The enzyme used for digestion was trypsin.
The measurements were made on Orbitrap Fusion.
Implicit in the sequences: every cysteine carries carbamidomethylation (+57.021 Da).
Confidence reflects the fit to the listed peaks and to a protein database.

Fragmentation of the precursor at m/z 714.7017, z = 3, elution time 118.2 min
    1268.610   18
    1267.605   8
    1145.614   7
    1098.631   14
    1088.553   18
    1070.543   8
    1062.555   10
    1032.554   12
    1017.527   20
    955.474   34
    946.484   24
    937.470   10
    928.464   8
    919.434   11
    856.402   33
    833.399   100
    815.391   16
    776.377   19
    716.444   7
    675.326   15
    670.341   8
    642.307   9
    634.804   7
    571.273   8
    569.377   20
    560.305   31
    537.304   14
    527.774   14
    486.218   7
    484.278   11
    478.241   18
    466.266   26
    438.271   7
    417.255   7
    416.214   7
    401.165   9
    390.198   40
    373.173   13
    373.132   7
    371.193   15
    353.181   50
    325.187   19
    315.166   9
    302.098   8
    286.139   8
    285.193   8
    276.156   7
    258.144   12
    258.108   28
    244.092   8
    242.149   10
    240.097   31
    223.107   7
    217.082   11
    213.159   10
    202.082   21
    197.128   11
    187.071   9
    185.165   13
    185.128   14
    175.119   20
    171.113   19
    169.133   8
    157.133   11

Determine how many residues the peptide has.
21 residues.

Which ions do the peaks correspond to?
276.156 (y2 +EK), 390.198 (y3 +N), 560.305 (y5 +GI), 675.326 (y6 +D), 776.377 (y7 +T), 833.399 (y8 +G), 946.484 (y9 +L), 1017.527 (y10 +A), 1088.553 (y11 +A), 258.108 (b2 +EQ), 371.193 (b3 +L), 484.278 (b4 +L), 670.341 (b6 +AD), 856.402 (b8 +AD), 955.474 (b9 +V), 258.144 (y2-18), 373.173 (y3-17), 815.391 (y8-18), 928.464 (y9-18), 1070.543 (y11-18), 240.097 (b2-18), 353.181 (b3-18), 466.266 (b4-18), 537.304 (b5-18), 937.470 (b9-18), 157.133 (int(LA-28)), 171.113 (int(VA)), 185.128 (int(LA)), 187.071 (int(AD)), 217.082 (int(TD)), 242.149 (int(QL)), 244.092 (int(NE)), 286.139 (int(ADV)), 302.098 (int(DAD)), 373.132 (int(ADAD)), 401.165 (int(DADV))

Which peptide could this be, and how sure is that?
EQLLADADVVAALGTDGINEK
Confidence: 99%

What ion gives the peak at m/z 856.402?
m/z 856.402 is identified as b8, representing the first 8 residues (EQLLADAD), charge 1+.